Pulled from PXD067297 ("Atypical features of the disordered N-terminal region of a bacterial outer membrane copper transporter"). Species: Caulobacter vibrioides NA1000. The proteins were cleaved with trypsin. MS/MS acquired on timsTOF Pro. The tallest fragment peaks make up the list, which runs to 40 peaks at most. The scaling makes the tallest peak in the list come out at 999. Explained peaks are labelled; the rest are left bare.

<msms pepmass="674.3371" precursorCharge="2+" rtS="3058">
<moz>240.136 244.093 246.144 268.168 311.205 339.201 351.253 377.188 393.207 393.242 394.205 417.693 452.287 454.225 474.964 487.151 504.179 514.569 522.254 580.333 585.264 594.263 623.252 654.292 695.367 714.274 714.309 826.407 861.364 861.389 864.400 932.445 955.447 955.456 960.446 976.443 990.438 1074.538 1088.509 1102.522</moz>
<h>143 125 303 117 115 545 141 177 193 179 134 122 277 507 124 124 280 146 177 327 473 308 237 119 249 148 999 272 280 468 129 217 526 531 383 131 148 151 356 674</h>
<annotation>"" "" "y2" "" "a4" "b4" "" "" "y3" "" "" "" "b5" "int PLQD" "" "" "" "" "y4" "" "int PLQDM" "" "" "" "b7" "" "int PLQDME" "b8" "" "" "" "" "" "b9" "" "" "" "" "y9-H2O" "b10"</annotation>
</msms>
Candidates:
1. AGLPLQDMEFVQ: very strong
Chemical formula: C60H94N14O19S | Theoretical neutral mass: 1346.6540 Da | Precursor error: +4.2 ppm | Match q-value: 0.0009 | Measured neutral mass: 1346.660 Da | Residues the ladder does not order: A1-P4, Q6-D7, V11-Q12